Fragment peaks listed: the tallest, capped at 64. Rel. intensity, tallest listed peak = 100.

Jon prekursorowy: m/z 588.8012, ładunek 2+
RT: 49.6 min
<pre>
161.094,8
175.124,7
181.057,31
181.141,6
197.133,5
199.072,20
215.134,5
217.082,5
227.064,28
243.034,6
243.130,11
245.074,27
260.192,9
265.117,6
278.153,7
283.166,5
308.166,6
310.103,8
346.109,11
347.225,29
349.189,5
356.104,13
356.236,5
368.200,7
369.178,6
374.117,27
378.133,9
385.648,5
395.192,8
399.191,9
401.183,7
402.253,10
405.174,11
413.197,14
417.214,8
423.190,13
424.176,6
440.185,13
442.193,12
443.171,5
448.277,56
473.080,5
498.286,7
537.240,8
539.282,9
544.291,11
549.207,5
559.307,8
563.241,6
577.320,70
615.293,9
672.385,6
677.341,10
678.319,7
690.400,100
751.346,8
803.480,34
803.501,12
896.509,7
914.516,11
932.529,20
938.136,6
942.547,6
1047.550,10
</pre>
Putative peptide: EDELLETSLK
P(correct): 0.99
Modifications: none
Chemical formula: C50H85N11O21
Precursor mass error: -3.7 ppm
Backbone bonds with an ion: 8 of 9
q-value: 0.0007
Residues the ladder does not order: L9-K10
Peaks accounted for:
<pre>
161.094,8 (none)
175.124,7 (none)
181.057,31 (none)
181.141,6 (none)
197.133,5 (none)
199.072,20 (none)
215.134,5 (none)
217.082,5 (a2+)
227.064,28 (b2-H2O+)
243.034,6 (none)
243.130,11 (none)
245.074,27 (b2+)
260.192,9 (y2+)
265.117,6 (none)
278.153,7 (none)
283.166,5 (none)
308.166,6 (none)
310.103,8 (none)
346.109,11 (none)
347.225,29 (y3+)
349.189,5 (none)
356.104,13 (b3-H2O+)
356.236,5 (none)
368.200,7 (none)
369.178,6 (none)
374.117,27 (b3+)
378.133,9 (none)
385.648,5 (none)
395.192,8 (none)
399.191,9 (none)
401.183,7 (none)
402.253,10 (y7++)
405.174,11 (none)
413.197,14 (none)
417.214,8 (none)
423.190,13 (none)
424.176,6 (none)
440.185,13 (none)
442.193,12 (none)
443.171,5 (none)
448.277,56 (y4+)
473.080,5 (none)
498.286,7 (none)
537.240,8 (none)
539.282,9 (none)
544.291,11 (none)
549.207,5 (none)
559.307,8 (y5-H2O+)
563.241,6 (none)
577.320,70 (y5+)
615.293,9 (none)
672.385,6 (y6-H2O+)
677.341,10 (none)
678.319,7 (none)
690.400,100 (y6+)
751.346,8 (none)
803.480,34 (y7+)
803.501,12 (none)
896.509,7 (none)
914.516,11 (y8-H2O+)
932.529,20 (y8+)
938.136,6 (none)
942.547,6 (none)
1047.550,10 (y9+)
</pre>

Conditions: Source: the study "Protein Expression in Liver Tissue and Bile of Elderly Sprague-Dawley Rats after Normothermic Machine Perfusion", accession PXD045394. The biological source of the sample is Rattus norvegicus. Sample conditions: strain: Sprague-Dawley; material: liver tissue. enzyme=trypsin. Acquired on impact II.